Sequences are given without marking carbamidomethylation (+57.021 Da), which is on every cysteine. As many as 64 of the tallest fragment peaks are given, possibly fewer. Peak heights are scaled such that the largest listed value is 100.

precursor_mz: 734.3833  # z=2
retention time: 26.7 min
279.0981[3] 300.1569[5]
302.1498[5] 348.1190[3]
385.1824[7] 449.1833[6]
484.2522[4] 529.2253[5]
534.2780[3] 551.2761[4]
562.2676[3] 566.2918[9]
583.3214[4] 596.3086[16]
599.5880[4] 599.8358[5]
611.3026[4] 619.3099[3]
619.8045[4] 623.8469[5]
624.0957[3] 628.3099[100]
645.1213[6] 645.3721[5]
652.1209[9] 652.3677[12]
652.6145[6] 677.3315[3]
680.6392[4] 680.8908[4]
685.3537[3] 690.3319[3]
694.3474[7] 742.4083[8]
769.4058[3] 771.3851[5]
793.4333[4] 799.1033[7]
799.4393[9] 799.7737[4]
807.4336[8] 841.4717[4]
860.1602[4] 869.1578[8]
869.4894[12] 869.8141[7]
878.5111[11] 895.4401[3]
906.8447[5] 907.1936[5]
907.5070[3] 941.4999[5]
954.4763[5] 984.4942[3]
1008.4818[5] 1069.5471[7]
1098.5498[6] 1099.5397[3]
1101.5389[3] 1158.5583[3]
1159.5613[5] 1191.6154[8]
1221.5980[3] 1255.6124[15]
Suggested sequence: IADVGAGLGYFTQR
Probability: 90%
Also possible: none
Mods: none
Chemical formula: C66H102N18O20
Monoisotopic mass: 1466.7518 Da
Precursor error: +0.2 ppm
Bond coverage: 4 of 13
Protein match: Class I SAM-dependent methyltransferase (HNV28_22735, A0A7Y4MT08)
Protein positions: 107-120
Observed mass: 1466.752 Da
Order not shown by the fragments: I1-D3, G5-A6, G7-L8, G9-R14
Peak assignments:
279.0981[3][?] 300.1569[5][b3+]
302.1498[5][?] 348.1190[3][?]
385.1824[7][?] 449.1833[6][?]
484.2522[4][?] 529.2253[5][?]
534.2780[3][?] 551.2761[4][?]
562.2676[3][?] 566.2918[9][b7-H2O+]
583.3214[4][?] 596.3086[16][?]
599.5880[4][?] 599.8358[5][?]
611.3026[4][?] 619.3099[3][?]
619.8045[4][?] 623.8469[5][?]
624.0957[3][?] 628.3099[100][?]
645.1213[6][?] 645.3721[5][?]
652.1209[9][?] 652.3677[12][?]
652.6145[6][?] 677.3315[3][?]
680.6392[4][?] 680.8908[4][?]
685.3537[3][?] 690.3319[3][?]
694.3474[7][?] 742.4083[8][?]
769.4058[3][?] 771.3851[5][y6+]
793.4333[4][?] 799.1033[7][?]
799.4393[9][?] 799.7737[4][?]
807.4336[8][?] 841.4717[4][?]
860.1602[4][?] 869.1578[8][?]
869.4894[12][?] 869.8141[7][?]
878.5111[11][?] 895.4401[3][?]
906.8447[5][?] 907.1936[5][?]
907.5070[3][?] 941.4999[5][y8+]
954.4763[5][?] 984.4942[3][?]
1008.4818[5][?] 1069.5471[7][y10+]
1098.5498[6][?] 1099.5397[3][?]
1101.5389[3][?] 1158.5583[3][?]
1159.5613[5][?] 1191.6154[8][?]
1221.5980[3][?] 1255.6124[15][?]

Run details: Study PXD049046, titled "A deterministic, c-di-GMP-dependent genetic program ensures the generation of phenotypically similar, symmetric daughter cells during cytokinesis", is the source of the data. Sample from Myxococcus xanthus. The sample was digested using trypsin. The spectra come from Orbitrap Exploris 480, and fragmentation was by HCD.